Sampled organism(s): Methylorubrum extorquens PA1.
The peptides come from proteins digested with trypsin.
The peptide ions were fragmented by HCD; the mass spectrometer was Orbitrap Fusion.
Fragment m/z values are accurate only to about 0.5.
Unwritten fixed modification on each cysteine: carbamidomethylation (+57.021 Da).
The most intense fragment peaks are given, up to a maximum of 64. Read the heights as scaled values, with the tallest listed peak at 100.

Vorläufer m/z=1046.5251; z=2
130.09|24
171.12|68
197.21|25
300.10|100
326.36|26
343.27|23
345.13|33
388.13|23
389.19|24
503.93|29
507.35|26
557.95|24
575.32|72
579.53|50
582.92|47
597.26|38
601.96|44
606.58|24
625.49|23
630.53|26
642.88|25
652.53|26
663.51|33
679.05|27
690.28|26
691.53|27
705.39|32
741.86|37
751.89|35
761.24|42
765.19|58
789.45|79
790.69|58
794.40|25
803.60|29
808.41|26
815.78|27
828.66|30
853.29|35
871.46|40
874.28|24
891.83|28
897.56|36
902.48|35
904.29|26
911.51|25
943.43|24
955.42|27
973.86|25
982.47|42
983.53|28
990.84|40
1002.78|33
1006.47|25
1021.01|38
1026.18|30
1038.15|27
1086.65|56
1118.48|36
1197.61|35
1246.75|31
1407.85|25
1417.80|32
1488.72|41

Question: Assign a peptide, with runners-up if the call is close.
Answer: AVELGTQM(ox)CIAIVDSGGNLK
How sure: secure
Alternative assignments: nothing close

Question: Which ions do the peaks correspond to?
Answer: 130.09 (y1-NH3+), 171.12 (b2+), 300.10 (b3+), 575.32 (y6+), 690.28 (y7+), 761.24 (y14++), 789.45 (y8+), 902.48 (y9+), 1006.47 (b9+), 1086.65 (y11+), 1246.75 (y12+)

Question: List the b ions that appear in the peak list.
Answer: b2, b3 and b9.

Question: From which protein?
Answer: Formaldehyde-sensing protein EfgA (efgA, P0DX96), residues 19 to 38.

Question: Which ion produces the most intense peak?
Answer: The identity of the m/z 300.10 peak is b3+: the first 3 residues (AVE), charge 1+.

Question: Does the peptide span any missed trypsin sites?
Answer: None.